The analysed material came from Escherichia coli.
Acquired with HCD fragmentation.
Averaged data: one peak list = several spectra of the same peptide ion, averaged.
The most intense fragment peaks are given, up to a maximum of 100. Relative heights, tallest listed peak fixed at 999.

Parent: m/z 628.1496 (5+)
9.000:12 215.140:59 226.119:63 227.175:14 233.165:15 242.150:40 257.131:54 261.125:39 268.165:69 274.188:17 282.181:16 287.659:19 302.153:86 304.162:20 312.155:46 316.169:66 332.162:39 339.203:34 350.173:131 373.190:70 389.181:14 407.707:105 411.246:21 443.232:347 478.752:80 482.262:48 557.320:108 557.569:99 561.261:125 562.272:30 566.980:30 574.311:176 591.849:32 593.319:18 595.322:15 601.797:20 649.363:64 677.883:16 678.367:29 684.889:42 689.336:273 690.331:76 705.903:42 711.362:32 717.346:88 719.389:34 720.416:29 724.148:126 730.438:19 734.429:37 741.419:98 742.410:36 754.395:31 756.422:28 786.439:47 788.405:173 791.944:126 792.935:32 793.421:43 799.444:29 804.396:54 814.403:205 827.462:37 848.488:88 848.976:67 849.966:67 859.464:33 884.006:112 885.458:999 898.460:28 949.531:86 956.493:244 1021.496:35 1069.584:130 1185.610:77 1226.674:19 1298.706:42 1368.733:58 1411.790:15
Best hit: AVMALTALASDRIDKLVAIDIAPVDYHVR (0.90)
Molecular formula: C140H234N38O41S
Intensity explained: 51%
Protein: Esterase YbfF (ybfF, P75736)
Residues: 94-122
Residues the ladder does not order: A1-M3, L5-L16, A18-D20, V28-R29
Peak annotations: 215.140: LT internal; 268.165: APV internal; 274.188: y2+; 282.181: IAP internal; 287.659: y4++; 302.153: b3+; 312.155: PVD internal; 316.169: MAL internal; 373.190: b4+; 411.246: y3+; 443.232: y7++; 478.752: y8++; 557.320: b16+++; 574.311: y4+; 689.336: y5+; 690.331: y5+ isotope; 788.405: y6+; 885.458: y7+; 956.493: y8+; 1069.584: y9+; 1368.733: y12+